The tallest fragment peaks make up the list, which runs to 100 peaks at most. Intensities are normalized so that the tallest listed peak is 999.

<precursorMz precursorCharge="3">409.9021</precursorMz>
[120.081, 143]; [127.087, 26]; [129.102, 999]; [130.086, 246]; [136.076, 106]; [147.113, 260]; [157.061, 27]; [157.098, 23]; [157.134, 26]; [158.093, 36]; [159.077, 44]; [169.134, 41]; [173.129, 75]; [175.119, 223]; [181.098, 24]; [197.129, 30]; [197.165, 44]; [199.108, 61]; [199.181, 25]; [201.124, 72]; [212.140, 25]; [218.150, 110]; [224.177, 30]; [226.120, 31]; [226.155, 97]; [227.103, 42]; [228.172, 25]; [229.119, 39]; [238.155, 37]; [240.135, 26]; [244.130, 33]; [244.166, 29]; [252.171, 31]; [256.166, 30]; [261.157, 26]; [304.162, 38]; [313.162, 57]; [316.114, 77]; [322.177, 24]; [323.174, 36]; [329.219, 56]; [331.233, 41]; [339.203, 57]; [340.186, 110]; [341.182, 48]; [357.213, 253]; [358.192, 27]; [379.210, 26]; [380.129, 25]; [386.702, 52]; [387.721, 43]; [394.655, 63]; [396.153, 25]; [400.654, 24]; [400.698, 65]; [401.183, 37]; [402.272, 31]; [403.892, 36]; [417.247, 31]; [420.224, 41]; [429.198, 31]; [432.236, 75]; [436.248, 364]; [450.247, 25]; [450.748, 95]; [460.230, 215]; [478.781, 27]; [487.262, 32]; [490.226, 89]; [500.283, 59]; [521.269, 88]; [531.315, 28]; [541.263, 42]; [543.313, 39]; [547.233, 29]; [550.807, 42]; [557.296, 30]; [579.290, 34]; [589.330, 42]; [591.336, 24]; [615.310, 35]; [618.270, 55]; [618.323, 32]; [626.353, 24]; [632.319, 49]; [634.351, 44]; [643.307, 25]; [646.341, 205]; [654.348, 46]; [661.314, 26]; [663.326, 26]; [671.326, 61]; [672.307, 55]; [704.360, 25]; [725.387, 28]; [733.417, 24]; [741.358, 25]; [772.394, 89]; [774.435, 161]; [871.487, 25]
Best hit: KIDPKDEALAK
Reliability: 0.98
Mods: none; Molecular formula: C54H94N14O18; Monoisotopic mass: 1226.6871 Da; Precursor error: -2.1 ppm; Share of listed intensity explained: 49%; Bonds covered: 8 of 10; Source protein: Unconventional myosin-XVB (MYO15B, Q96JP2); Position in protein: 2177-2187; Neutral mass: 1226.684 Da
Peak assignments: y1 +K at 147.113; y2 +A at 218.150; y3 +L at 331.233; y4 +A at 402.272; y5 +E at 531.315; y6 +D at 646.341; y7 +K at 774.435; y7++ at 387.721; y8 +P at 871.487; y8++ at 436.248; b3 +KID at 357.213; y1-H2O at 129.102; y1-NH3 at 130.086; y2-NH3 at 201.124; y7-NH3++ at 379.210; b2-H2O at 224.177; b3-H2O at 339.203; b3-NH3 at 340.186; a3 at 329.219; int(ALA) at 256.166; int(DEA) at 316.114; int(DPK) at 341.182; int(DEAL) at 429.198; int(PKDEA) at 541.263; int(PKDEAL) at 654.348

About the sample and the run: The sample was taken from Homo sapiens. Conditions of this sample: clinical group: histologically normal; time: fetal; material: gut; extract: basic reversed-phase peptide fractionation; method: basic reversed-phase fractionation, LTQ Orbitrap Elite; fraction: 09. Peptides were produced with trypsin as the protease. Acquired with HCD fragmentation.